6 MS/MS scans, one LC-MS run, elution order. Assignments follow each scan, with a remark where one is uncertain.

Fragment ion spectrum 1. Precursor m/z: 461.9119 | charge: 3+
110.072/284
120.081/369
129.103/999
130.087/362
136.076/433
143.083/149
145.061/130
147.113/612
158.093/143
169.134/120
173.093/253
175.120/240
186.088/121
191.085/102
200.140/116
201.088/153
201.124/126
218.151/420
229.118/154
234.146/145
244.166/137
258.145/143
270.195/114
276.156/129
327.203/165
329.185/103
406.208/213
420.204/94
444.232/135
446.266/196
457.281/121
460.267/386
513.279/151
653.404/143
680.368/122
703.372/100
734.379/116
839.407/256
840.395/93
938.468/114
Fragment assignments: y1-H2O (129.103), y1 (147.113), y2 (218.151), y1-NH3 (130.087), b8 (839.407), y4 (446.266), b4 (513.279), y2-NH3 (201.124), y2-H2O (200.140), b9 (938.468), b2 (270.195), y3-H2O (329.185), b8++ (420.204)
Matches: {"RIQDGGT(-18.01)EVVEAK": "60%", "RIQDGGTE(-18.01)VVEAK": "25%"}
The peaks do not settle the modification site.

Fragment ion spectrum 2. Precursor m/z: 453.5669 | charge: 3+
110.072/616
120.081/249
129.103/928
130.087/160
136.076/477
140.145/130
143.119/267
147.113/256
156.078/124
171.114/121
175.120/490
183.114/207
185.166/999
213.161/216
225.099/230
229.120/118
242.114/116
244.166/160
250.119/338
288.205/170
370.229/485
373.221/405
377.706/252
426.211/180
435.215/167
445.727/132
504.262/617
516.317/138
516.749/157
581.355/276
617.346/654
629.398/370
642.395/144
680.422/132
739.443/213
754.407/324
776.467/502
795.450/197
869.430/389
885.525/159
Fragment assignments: a2 (185.166), y5 (617.346), y4 (504.262), imm H (110.072), y1 (175.120), imm Y (136.076), y3 (373.221), y7 (869.430), y6 (754.407), y6++ (377.706), b2 (213.161), y7-H2O++ (426.211), y7++ (435.215), y8++ (516.749)
Matches: {"LVNYN(+0.98)HIMPTR": "99%"}
Mods: deamidation on N5
Chemical formula: C60H95N17O17S
Calculated monoisotopic mass: 1357.6813 Da
Matched intensity: 48%
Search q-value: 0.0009
Order not shown by the fragments: L1-V2, P9-T10

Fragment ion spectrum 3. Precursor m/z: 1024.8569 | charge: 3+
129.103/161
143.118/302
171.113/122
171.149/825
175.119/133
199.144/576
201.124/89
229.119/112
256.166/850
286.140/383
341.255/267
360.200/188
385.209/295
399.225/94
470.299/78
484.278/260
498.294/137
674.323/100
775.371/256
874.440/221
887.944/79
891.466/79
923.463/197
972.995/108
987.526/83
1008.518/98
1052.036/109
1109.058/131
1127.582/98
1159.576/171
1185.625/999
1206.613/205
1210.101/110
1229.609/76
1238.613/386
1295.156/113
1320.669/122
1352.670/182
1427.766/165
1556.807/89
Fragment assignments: no assignments
Matches: unknown

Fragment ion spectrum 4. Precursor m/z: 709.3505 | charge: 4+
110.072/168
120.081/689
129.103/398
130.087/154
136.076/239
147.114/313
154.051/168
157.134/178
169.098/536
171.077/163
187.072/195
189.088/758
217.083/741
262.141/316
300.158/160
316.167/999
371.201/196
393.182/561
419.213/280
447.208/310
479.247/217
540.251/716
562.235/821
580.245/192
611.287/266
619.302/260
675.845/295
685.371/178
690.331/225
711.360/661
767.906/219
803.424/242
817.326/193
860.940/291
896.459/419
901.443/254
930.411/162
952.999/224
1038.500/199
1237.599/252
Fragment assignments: a2 (189.088), b2 (217.083), y14++ (711.360), y18++ (896.459), y1-H2O (129.103), y1 (147.114), y13++ (675.845), y17++ (860.940), y12++ (619.302), y9 (901.443), y12 (1237.599), y16++ (803.424), y19++ (952.999), y15++ (767.906), y5 (479.247), y10 (1038.500), T(+27.99)G internal (187.072), b8 (817.326), imm H (110.072), b9 (930.411), PTT internal (300.158), y1-NH3 (130.087)
Matches: {"SET(+27.99)GPTTDLLADALAIAQHHDAVSGTSK": "30%", "SETGPT(+27.99)TDLLADALAIAQHHDAVSGTSK": "30%", "SETGPTT(+27.99)DLLADALAIAQHHDAVSGTSK": "30%"}
The peaks do not settle the modification site.

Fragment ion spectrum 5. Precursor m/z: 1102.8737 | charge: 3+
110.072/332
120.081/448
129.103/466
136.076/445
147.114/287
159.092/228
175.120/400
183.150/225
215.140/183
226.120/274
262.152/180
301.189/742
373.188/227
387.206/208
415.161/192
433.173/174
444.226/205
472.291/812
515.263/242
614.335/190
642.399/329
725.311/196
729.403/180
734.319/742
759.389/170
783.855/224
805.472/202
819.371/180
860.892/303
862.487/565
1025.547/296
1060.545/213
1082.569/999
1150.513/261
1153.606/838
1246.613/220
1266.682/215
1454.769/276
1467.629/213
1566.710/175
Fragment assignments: y10 (1082.569), y11 (1153.606), y4 (472.291), b13++ (734.319), y8 (862.487), imm Y (136.076), y1 (175.120), imm H (110.072), y6 (642.399), b16-H2O++ (860.892), y9 (1025.547), y14 (1454.769), b10 (1150.513), b14++ (783.855), y12 (1266.682), b13 (1467.629), b13-H2O++ (725.311), TL internal (215.140), y2 (262.152), b15++ (819.371), b14 (1566.710)
Matches: {"NPLDEHSDLETTDVATLSTLAGYGYGLPISR isolated at M+1": "99%"}
Mods: none
Chemical formula: C144H225N37O52
Calculated monoisotopic mass: 3304.6099 Da
Matched intensity: 62%
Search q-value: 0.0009
Order not shown by the fragments: N1-E10, T11-D13, T16-L17, S18-T19, G24-Y25, G26-L27, P28-I29

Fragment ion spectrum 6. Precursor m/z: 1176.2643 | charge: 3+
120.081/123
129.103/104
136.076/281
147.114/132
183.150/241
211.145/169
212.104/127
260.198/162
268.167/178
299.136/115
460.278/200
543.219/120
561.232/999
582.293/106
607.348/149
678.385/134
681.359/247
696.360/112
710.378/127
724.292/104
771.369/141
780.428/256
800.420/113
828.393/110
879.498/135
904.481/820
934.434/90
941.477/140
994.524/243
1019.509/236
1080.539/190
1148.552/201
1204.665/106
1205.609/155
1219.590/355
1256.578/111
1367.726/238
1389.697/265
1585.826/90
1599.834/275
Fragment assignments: no assignments
Matches: unknown

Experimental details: The peptides come from proteins digested with trypsin. Note that fragmentation was by HCD.